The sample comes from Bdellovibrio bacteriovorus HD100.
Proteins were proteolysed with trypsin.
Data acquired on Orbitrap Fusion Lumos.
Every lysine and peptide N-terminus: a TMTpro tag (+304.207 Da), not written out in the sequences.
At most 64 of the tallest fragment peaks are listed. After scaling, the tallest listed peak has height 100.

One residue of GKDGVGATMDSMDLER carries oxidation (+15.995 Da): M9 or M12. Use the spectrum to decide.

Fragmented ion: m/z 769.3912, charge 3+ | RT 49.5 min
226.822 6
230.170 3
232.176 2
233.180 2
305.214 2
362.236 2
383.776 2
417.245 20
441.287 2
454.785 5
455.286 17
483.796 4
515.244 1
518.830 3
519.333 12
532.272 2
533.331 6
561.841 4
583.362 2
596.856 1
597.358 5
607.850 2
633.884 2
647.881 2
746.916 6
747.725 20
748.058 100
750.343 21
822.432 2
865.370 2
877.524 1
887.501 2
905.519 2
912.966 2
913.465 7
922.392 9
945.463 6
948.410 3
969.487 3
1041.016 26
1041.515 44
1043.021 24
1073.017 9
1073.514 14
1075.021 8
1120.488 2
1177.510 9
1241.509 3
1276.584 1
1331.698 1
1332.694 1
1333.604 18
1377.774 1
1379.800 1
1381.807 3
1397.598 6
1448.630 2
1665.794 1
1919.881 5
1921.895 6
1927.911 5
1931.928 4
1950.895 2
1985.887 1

The peptide is GKDGVGATM[+15.9949]DSMDLER, with the modification on M9. On the basis of y6 at 750.343, b11²⁺ at 822.432 and y7 at 865.370, the site that fits is M9, not M12.

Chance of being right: 99%
Marked peaks: 417.25 -> y3 | 532.27 -> y4 | 750.34 -> y6 | 865.37 -> y7 | 1241.51 -> y11 | 1397.60 -> y13 | 362.24 -> b1 | 455.29 -> b3²⁺ | 483.80 -> b4²⁺ | 533.33 -> b5²⁺ | 561.84 -> b6²⁺ | 597.36 -> b7²⁺ | 647.88 -> b8²⁺ | 822.43 -> b11²⁺ | 945.46 -> b13²⁺ | 515.24 -> y4-NH3 | 948.41 -> y8-CH4SO | 1120.49 -> y10-CH4SO | 1177.51 -> y11-CH4SO | 1276.58 -> y12-CH4SO | 1333.60 -> y13-CH4SO | 1448.63 -> y14-CH4SO | 1927.91 -> y15-NH3 | 748.06 -> p-CH4SO³⁺ | 305.21 -> cleaved tag